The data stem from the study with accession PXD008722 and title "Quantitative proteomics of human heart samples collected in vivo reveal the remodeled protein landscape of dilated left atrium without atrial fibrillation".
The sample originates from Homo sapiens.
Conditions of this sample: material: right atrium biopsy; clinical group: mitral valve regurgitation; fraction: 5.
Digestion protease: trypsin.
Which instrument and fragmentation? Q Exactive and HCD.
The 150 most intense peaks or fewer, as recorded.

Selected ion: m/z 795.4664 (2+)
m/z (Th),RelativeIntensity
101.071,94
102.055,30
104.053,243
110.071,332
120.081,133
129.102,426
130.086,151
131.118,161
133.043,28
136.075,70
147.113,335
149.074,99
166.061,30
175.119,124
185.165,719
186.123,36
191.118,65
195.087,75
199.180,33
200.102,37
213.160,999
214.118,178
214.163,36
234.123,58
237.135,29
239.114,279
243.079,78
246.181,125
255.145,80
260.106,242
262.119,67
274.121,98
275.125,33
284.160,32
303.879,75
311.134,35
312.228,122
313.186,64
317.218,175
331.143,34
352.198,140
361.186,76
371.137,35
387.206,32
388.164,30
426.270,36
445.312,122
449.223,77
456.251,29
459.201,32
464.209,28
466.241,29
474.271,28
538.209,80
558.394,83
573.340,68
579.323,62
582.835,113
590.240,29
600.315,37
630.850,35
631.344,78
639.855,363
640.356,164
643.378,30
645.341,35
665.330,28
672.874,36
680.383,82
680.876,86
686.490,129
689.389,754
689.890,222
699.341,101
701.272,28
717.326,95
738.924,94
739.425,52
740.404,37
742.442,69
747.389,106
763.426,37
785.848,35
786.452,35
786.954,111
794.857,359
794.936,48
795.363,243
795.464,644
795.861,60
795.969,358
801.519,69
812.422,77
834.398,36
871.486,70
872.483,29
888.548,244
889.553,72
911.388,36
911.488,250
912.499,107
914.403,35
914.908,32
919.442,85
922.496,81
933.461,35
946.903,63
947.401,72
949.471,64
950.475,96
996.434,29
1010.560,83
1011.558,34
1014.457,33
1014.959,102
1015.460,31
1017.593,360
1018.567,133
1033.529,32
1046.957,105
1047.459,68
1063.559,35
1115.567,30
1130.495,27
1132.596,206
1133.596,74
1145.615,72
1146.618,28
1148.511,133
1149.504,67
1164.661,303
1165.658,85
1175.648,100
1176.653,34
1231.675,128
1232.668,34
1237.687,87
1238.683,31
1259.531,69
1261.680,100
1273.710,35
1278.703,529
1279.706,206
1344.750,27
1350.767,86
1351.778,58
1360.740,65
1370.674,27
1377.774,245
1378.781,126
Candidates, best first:
1. LVVNFESDKLKAVK (almost certain)
Modifications: none; Molecular formula: C73H124N18O21; Theoretical neutral mass: 1588.9188 Da; Bond coverage: 13 of 13; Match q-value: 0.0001; Protein: Protein-glutamine gamma-glutamyltransferase 2 (TGM2, P21980); Organism: Homo sapiens; Precursor neutral mass: 1588.918 Da
Labelled peaks:
213.160 b2
689.389 y12²⁺
185.165 a2
795.464 prec²⁺
1278.703 y11
129.102 y1-H2O
639.855 y11²⁺
1017.593 y9
795.969 prec²⁺ M+1
147.113 y1
1164.661 y10
1377.774 y12
888.548 y8
689.890 y12²⁺ M+1
1279.706 y11 M+1
214.118 int. VN
317.218 y3
640.356 y11²⁺ M+1
130.086 y1-NH3
120.081 immonium F
686.490 y6
1378.781 y12 M+1
246.181 y2
445.312 y4
312.228 b3
582.835 y10²⁺
786.954 prec-NH3²⁺
1261.680 y11-NH3
738.924 y13²⁺
680.876 y12-NH3²⁺
1165.658 y10 M+1
558.394 y5
680.383 y12-H2O²⁺
631.344 y11-NH3²⁺
361.186 int. VNF
889.553 y8 M+1
1145.615 b10
801.519 y7
573.340 b5
262.119 int. NF
1360.740 y12-NH3
313.186 int. VVN
234.123 int. NF-CO
739.425 y13²⁺ M+1
214.163 b2 M+1
186.123 int. VN-CO
426.270 b4
672.874 b12²⁺
1273.710 b11
630.850 y11-H2O²⁺
102.055 immonium E
1146.618 b10 M+1
1344.750 b12